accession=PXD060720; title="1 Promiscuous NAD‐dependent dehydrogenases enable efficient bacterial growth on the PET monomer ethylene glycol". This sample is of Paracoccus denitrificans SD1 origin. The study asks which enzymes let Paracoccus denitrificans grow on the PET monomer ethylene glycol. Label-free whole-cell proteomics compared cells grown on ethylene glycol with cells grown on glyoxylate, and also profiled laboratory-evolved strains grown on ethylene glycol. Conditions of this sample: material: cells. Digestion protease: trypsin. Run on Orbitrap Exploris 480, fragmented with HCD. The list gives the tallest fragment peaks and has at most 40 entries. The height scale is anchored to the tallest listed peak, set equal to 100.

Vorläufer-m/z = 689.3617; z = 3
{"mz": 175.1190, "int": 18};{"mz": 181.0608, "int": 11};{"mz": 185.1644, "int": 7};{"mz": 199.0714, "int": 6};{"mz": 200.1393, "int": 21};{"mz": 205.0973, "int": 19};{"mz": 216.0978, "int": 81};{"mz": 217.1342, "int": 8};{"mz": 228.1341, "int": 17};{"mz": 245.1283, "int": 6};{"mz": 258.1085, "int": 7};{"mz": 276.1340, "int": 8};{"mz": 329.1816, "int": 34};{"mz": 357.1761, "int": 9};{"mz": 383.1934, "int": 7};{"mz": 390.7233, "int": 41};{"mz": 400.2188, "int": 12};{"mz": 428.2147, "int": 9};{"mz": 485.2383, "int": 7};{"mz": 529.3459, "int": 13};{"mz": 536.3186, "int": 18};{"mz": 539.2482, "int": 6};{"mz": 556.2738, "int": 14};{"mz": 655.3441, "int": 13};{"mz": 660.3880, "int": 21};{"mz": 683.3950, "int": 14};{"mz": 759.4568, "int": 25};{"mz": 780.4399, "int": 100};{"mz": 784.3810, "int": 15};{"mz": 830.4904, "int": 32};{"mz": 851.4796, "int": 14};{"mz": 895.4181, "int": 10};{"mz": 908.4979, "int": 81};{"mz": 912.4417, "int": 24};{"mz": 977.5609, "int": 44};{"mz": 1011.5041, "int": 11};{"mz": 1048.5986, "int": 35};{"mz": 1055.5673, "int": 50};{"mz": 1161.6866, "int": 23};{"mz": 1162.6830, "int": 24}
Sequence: NLEQAVEAGVFGAPFYVVR - 99%
Chemical formula: C96H144N24O27
Calculated monoisotopic mass: 2065.0633 Da
Precursor mass error: -0.0 ppm
Share of listed intensity explained: 61%
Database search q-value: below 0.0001
Residues whose order the peaks leave open: N1-L2, A8-G9, P14-F15, Y16-V18
Marked peaks: 175.1190 -> y(1); 200.1393 -> a(2); 205.0973 -> int FG; 217.1342 -> int PF-CO; 228.1341 -> b(2); 245.1283 -> int PF; 258.1085 -> int EQ; 276.1340 -> int FGA; 329.1816 -> a(3); 357.1761 -> b(3); 390.7233 -> y(6)++; 428.2147 -> int EQAV; 485.2383 -> b(4); 536.3186 -> y(4); 539.2482 -> b(5)-NH3; 556.2738 -> b(5); 655.3441 -> b(6); 780.4399 -> y(6); 784.3810 -> b(7); 851.4796 -> y(7); 895.4181 -> b(9)-NH3; 908.4979 -> y(8); 912.4417 -> b(9); 1011.5041 -> b(10); 1055.5673 -> y(9)
Further peaks fit a co-eluting peptide: SQLAFAVMGLLAR, 2+, precursor 688.89. Ions: 216.0978 -> b(2); 400.2188 -> b(4); 529.3459 -> y(5); 660.3880 -> y(6); 759.4568 -> y(7); 830.4904 -> y(8); 977.5609 -> y(9); 1048.5986 -> y(10); 1161.6866 -> y(11)